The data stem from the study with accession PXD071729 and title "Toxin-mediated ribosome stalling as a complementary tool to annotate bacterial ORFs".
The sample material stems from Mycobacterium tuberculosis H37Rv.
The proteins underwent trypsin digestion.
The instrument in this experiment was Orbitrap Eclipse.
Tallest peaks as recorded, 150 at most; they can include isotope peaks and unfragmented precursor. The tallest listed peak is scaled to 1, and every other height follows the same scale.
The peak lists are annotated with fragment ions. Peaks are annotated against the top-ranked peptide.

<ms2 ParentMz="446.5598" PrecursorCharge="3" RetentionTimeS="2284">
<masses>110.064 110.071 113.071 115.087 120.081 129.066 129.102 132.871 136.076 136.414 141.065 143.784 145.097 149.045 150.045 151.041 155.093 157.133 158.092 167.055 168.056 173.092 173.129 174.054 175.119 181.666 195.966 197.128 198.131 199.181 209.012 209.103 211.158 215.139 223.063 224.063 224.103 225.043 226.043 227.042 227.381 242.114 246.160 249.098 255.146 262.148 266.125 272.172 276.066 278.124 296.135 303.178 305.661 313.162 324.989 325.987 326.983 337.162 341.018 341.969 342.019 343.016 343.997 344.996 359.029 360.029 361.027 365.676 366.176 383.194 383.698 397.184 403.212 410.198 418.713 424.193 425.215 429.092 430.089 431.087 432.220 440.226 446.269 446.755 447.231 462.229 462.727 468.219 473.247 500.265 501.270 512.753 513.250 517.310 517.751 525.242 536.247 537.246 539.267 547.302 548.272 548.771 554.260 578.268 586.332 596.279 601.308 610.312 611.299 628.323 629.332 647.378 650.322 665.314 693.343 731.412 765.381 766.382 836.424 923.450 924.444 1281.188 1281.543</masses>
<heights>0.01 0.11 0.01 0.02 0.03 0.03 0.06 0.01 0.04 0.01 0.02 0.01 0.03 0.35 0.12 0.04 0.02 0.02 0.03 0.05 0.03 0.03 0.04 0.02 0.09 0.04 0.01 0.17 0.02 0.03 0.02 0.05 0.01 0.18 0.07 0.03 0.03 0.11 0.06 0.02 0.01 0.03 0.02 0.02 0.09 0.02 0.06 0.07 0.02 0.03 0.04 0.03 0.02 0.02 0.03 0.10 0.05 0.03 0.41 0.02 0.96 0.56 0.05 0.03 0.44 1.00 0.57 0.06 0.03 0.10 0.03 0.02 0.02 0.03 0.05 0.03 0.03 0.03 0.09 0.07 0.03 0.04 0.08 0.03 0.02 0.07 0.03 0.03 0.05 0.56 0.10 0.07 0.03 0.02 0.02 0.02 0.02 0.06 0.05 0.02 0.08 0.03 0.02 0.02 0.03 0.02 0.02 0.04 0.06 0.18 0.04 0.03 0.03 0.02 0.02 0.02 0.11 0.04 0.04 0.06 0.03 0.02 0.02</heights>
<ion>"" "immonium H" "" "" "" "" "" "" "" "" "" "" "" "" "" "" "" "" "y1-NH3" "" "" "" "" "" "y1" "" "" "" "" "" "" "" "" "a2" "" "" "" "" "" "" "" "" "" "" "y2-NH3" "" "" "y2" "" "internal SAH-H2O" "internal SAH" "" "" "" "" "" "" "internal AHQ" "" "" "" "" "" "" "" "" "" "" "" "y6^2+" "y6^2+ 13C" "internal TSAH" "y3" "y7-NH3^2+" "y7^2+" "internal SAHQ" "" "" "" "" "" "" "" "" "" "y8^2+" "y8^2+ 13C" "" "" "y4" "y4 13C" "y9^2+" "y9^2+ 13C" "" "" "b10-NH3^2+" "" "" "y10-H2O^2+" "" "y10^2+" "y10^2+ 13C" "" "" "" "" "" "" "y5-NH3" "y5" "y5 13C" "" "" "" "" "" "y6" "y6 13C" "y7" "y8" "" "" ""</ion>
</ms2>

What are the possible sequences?
ELATSAHQPMPR (99%)

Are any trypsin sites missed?
None were missed.

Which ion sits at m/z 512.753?
m/z: 512.753 | Ion: y9^2+ | Description: the last 9 residues (TSAHQPMPR), charge 2+

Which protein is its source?
Protease HtpX homolog (htpX, P9WHS5), residues 80 to 91.